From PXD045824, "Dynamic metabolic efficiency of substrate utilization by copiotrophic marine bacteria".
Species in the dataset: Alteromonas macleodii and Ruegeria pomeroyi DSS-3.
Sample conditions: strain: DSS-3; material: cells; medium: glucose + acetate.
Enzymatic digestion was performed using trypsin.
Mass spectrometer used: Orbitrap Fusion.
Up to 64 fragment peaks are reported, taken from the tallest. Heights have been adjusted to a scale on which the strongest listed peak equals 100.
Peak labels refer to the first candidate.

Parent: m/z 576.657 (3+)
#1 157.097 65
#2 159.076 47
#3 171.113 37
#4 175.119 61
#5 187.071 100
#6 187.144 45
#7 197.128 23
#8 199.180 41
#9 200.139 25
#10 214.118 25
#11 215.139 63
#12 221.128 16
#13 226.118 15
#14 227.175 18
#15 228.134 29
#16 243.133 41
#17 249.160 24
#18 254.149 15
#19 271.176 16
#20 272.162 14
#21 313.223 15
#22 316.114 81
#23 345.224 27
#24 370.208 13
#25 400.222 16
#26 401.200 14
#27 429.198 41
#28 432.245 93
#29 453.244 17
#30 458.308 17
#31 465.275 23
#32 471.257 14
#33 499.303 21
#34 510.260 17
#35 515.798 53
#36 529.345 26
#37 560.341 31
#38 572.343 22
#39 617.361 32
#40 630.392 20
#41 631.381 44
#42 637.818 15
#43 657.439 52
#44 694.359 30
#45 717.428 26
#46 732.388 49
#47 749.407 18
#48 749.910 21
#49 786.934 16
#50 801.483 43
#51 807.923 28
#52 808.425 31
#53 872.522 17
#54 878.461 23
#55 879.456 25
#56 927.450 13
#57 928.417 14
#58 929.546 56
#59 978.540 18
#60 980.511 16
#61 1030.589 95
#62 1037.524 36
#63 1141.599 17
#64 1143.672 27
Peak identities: 432.245 [y4]; 560.341 [y5]; 631.381 [y6]; 801.483 [y8]; 872.522 [y9]; 929.546 [y10]; 465.275 [y10^2+]; 1030.589 [y11]; 515.798 [y11^2+]; 1143.672 [y12]; 572.343 [y12^2+]; 157.097 [b2]; 214.118 [b3]; 272.162 [y5-NH3^2+]; 749.407 [y15-NH3^2+]; 732.388 [b16-NH3^2+]; 313.223 [int LAK]; 316.114 [int GEE]; 429.198 [int GEEL]; 749.910 [y15-NH3^2+ iso1]
ID: GVGEELITGAGLAKPSTK
How sure: almost certain, 99%
Modifications: none
Molecular formula: C75H130N20O26
Bond coverage: 10 of 17
Protein match: DNA primase (dnaG, Q5LSL8)
Position in protein: 177-194
Neutral mass: 1726.949 Da
Order not shown by the fragments: G1-V2, E4-L6, G11-L12, P15-K18
Likely also present: ITEDKYNFSTAGIIR, charge 3, m/z 576.64; its peaks: 175.119 [y1]; 215.139 [b2]; 458.308 [y4]; 529.345 [y5]; 630.392 [y6]; 717.428 [y7]; 978.540 [y9]; 1141.599 [y10]